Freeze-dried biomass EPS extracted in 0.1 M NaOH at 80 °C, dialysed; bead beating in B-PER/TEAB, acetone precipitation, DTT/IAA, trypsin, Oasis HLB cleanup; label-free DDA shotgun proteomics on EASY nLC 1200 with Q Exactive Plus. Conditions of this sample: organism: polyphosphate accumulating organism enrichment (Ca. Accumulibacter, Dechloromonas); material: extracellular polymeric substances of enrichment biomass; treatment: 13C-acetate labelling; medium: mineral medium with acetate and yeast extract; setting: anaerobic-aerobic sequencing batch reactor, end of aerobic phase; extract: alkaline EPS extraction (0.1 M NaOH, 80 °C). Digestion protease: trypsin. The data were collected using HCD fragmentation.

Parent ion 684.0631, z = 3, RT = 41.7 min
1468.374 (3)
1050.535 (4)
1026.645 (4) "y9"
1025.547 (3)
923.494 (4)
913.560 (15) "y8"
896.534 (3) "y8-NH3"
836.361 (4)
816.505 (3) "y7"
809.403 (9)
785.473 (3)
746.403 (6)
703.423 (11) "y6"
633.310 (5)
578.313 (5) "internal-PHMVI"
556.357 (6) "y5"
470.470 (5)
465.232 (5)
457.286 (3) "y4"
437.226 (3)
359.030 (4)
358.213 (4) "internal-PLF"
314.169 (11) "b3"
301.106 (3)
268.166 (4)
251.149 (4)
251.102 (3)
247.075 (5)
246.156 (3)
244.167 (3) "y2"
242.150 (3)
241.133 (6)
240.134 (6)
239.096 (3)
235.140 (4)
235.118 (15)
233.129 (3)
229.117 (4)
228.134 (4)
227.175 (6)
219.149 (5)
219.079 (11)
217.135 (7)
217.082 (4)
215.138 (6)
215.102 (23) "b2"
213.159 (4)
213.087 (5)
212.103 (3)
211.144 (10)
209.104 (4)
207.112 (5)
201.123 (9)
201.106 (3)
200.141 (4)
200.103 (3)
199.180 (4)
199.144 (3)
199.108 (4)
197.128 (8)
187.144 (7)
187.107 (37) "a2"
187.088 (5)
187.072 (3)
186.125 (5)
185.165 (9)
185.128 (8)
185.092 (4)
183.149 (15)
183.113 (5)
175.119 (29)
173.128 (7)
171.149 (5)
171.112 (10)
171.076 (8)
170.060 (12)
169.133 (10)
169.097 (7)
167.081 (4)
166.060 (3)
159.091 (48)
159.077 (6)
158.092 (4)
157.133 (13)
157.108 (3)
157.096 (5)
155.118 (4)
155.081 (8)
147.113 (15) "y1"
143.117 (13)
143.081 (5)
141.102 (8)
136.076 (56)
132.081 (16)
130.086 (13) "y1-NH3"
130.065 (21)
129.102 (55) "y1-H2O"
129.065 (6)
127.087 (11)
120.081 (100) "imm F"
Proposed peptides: {"DVVVFPHMVIPLFVGRPK": "near certain, 99%"}
PTMs: none
Calculated monoisotopic mass: 2049.1598 Da
Error: +3.8 ppm
Share of listed intensity explained: 34%
Cleavages seen: 10 of 17
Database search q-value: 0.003
Observed mass: 2049.167 Da
Stretches of unproven order: D1-V2, V4-V9, G15-R16